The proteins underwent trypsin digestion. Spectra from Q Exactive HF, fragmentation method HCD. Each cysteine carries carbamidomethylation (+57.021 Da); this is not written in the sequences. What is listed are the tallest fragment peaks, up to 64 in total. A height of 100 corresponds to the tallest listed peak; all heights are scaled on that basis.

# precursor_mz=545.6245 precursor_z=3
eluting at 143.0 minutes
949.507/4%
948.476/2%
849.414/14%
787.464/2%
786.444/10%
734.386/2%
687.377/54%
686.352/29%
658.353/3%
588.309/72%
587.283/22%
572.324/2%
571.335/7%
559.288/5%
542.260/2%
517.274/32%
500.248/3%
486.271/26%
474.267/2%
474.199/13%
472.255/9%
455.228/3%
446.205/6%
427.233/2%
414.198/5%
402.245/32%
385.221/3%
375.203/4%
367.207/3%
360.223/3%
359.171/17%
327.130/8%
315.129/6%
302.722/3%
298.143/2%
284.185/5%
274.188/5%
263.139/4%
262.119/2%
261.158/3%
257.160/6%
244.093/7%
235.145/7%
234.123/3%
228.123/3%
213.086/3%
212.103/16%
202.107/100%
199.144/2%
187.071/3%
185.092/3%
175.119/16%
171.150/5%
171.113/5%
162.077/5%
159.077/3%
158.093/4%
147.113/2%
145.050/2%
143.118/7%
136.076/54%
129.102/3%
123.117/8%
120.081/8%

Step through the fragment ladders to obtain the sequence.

The precursor at m/z 545.6245, charge 3+, has a neutral mass of 1633.852 Da.

y-ion series, C-terminus onward, starting at 19.018 (water plus a proton):
y1 175.119: +156.101 = R
y2 274.188: +99.069 = V
y3 402.245: +128.057 = Q
y4 517.274: +115.029 = D
y5 588.309: +71.035 = A
y6 687.377: +99.068 = V
y7 786.444: +99.067 = V
y8 949.507: +163.063 = Y
The gap from the last y ion to the whole peptide (MH+) is 685.35, which corresponds to an unread stretch

The b-ion series, read from the N-terminus, with a start of 1.007 (one proton):
b2 213.086: +212.079 = a mass that would fit D + P
b3 327.130: +114.044 = N
b4 474.199: +147.069 = F
b5 587.283: +113.084 = L/I
b6 686.352: +99.069 = V
b7 849.414: +163.062 = Y
b8 948.476: +99.062 = V

Putting the steps together: {212.079}NFLVYVVADQVR. This is not a full sequence. Each L may be isoleucine.

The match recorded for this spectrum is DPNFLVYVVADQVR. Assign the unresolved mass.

212.079: DP, 212.080 by calculation
The whole peptide comes to 1633.846 Da, against 1633.852 measured.

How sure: 0.99
Peak identities:
- y5, 588.309
- imm. Y, 136.076
- y6, 687.377
- y3, 402.245
- y4, 517.274
- b6, 686.352
- b5, 587.283
- int(PNF), 359.171
- y1, 175.119
- int(PN), 212.103
- b7, 849.414
- b4, 474.199
- y7, 786.444
- int(PNFL), 472.255
- imm. F, 120.081
- b3, 327.130
- int(VY-CO), 235.145
- int(DQ), 244.093
- int(VA-CO), 143.118
- y2-NH3, 257.160
- int(ADQ), 315.129
- a4, 446.205
- int(VADQ), 414.198
- a5, 559.288
- int(VV-CO), 171.150
- y2, 274.188
- int(VA), 171.113
- int(VY), 263.139
- int(NFL), 375.203
- y1-NH3, 158.093
- y8, 949.507
- int(NF-CO), 234.123
- a2, 185.092
- b2, 213.086
- int(FL), 261.158
- a6, 658.353
- y4-NH3, 500.248
- y3-NH3, 385.221
- int(AD-CO), 159.077
- int(AD), 187.071
- int(VV), 199.144
- int(NF), 262.119
- b8, 948.476
- int(PNFLVY), 734.386
- y10-H2O^2+, 572.324